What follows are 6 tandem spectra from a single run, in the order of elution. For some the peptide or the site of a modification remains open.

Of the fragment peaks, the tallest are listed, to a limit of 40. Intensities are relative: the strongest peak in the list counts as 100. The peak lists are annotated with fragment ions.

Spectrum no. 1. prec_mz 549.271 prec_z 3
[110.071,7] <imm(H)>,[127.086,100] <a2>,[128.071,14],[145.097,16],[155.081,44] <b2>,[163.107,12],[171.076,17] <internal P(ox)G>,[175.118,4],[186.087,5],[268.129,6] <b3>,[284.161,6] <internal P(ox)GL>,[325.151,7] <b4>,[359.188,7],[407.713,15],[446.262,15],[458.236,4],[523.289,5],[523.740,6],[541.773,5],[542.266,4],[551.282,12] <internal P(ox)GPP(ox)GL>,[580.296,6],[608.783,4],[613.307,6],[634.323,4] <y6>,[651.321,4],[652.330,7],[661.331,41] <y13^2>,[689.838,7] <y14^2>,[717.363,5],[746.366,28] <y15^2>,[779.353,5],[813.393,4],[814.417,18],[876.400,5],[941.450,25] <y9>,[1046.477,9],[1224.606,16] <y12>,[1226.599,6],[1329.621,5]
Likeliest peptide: GPP(ox)GPP(ox)GLP(ox)GHGM(ox)P(ox)GIK
Est. probability: 40%
Other candidates: none of these [60%]

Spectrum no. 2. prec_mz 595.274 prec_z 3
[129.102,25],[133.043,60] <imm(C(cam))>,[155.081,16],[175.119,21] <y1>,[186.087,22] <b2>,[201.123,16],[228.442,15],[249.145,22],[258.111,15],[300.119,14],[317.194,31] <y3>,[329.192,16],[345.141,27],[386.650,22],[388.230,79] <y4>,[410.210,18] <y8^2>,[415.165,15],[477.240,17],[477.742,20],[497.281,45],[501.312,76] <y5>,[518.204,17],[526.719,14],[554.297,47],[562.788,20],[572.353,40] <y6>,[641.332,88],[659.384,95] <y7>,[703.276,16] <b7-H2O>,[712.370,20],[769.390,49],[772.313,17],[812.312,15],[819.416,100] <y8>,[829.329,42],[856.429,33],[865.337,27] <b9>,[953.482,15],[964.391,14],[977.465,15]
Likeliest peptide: NAGM(ox)ETTSGVC(cam)SALAAAR via the M+1 peak
Est. probability: 99%
Mods: oxidation on M4 and carbamidomethylation on C11
Organism: Rattus norvegicus

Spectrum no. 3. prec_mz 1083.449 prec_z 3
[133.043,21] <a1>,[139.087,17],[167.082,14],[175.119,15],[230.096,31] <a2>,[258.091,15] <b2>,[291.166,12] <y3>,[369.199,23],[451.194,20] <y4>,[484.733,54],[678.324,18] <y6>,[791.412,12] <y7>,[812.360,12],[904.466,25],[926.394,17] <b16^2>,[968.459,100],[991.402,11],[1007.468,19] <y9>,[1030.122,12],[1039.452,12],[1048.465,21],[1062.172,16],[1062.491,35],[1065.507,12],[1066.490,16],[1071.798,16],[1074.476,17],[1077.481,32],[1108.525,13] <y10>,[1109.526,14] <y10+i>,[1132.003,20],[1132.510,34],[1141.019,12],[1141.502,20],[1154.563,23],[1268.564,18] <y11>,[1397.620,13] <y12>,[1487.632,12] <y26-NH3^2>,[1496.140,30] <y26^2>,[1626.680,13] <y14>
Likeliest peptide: C(cam)PPGFTQHHTAC(cam)IDNN(deam)EC(cam)TSEINLC(cam)GSK
Est. probability: 60%
Other candidates: C(cam)PPGFTQHHTAC(cam)IDN(deam)NEC(cam)TSEINLC(cam)GSK [25%]; none of these [15%]
Organism: Rattus norvegicus

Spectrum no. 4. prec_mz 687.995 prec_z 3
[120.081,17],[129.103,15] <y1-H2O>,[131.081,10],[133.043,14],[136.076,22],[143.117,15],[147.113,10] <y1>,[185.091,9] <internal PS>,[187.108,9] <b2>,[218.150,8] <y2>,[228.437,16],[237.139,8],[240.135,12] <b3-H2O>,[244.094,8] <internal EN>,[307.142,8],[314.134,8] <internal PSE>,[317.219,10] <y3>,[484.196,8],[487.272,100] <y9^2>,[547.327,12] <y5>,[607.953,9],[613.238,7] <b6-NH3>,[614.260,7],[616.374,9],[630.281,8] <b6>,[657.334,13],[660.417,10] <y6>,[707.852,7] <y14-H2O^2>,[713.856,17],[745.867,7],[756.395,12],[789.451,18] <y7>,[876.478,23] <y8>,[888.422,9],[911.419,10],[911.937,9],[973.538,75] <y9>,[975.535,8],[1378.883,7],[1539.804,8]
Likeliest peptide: VSAENEN(deam)GEGTPSEIMVVAK
Est. probability: 80%
Other candidates: VSAEN(deam)ENGEGTPSEIMVVAK [5%]; none of these [15%]

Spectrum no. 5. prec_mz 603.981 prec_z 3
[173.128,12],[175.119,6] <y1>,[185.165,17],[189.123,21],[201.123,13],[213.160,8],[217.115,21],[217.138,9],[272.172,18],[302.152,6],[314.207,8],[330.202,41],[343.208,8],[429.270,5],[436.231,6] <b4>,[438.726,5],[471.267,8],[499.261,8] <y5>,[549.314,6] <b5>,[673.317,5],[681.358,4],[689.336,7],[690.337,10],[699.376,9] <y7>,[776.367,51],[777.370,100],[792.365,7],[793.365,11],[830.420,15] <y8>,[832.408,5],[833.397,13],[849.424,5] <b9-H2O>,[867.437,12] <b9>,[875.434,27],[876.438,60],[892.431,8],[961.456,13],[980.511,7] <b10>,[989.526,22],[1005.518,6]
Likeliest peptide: HAQVISSSGIMSLGIGD(-h2o)R
Est. probability: 35%
Other candidates: none of these [65%]

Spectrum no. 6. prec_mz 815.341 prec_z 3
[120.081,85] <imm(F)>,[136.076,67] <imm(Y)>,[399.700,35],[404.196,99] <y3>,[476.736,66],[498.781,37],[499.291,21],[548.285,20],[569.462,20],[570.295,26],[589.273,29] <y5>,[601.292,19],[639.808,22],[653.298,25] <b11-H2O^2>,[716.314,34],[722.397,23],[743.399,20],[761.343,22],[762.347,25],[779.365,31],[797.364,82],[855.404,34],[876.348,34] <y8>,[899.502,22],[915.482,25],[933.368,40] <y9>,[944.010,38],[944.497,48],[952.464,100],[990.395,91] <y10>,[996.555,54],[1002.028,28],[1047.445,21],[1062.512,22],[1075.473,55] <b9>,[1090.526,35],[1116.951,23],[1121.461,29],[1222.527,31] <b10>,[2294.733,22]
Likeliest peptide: YGFC(cam)PHEALFTMGGN(deam)GDGQPC(cam)K
Est. probability: 85%
Other candidates: none of these [15%]
Mods: carbamidomethylation on C4, deamidation on N15 and carbamidomethylation on C21
Organism: Rattus norvegicus

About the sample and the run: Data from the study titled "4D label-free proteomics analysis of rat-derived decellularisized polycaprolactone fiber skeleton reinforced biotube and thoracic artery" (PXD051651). This one is from Rattus norvegicus. Experimental condition: material: decellularized polycaprolactone fiber reinforced biotube. Protein digestion was performed with trypsin. The instrument was Orbitrap Fusion, and the fragmentation method was HCD.